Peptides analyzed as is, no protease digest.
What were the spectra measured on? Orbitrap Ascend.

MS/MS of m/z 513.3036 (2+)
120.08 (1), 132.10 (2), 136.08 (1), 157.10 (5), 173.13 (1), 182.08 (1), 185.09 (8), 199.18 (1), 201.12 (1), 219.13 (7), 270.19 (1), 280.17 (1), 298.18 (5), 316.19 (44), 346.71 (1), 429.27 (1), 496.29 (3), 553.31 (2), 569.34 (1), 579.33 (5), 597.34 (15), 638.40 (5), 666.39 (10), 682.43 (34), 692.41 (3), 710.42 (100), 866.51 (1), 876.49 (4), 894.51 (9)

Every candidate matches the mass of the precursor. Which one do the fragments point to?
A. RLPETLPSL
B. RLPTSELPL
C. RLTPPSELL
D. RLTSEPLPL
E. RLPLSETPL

Best fit: A
In terms of matched b and y ions, the counts are 9 for A, 3 for B, 3 for C, 3 for D and 3 for E.

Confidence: 99%
Peaks accounted for: 132.10 is y1, 157.10 is internal PS-CO, 185.09 is internal PS, 201.12 is y2-H2O, 219.13 is y2, 270.19 is b2, 298.18 is y3-H2O, 316.19 is y3, 346.71 is b6-H2O++, 429.27 is y4, 496.29 is b4, 569.34 is a5, 579.33 is b5-H2O, 597.34 is b5, 682.43 is a6, 692.41 is b6-H2O, 710.42 is b6, 866.51 is a8, 876.49 is b8-H2O, 894.51 is b8